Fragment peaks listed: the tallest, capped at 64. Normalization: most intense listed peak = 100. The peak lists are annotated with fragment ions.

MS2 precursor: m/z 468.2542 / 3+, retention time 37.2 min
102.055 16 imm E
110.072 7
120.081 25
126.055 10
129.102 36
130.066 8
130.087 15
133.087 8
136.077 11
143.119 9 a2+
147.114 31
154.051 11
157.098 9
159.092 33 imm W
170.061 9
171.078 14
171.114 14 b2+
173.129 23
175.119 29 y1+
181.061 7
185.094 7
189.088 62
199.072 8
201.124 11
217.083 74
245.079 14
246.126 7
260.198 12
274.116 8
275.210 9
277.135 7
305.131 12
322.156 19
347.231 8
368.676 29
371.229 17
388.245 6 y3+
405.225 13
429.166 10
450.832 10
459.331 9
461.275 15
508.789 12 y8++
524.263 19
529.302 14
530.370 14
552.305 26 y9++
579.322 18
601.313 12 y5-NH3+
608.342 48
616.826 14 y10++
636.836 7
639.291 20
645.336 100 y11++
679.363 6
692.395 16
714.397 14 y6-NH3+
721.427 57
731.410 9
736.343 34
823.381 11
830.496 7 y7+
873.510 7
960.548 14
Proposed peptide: IGESWVITEGRR [0.99]
Modified residues: none | Molecular formula: C61H99N19O19 | Mass error: +3.1 ppm | Explained intensity: 25% | Backbone bonds with an ion: 7 of 11 | Protein: Cytochrome c oxidase subunit 26, mitochondrial (COX26, Q2V2P9) | Protein positions: 24-35 | Neutral mass: 1401.741 Da

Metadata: The sample derives from Saccharomyces cerevisiae. Sample conditions: material: mitochondria; genotype: wild type; method: Orbitrap Exploris 480, DDA positive mode. The peptides result from digestion with trypsin. Fragmentation method: HCD.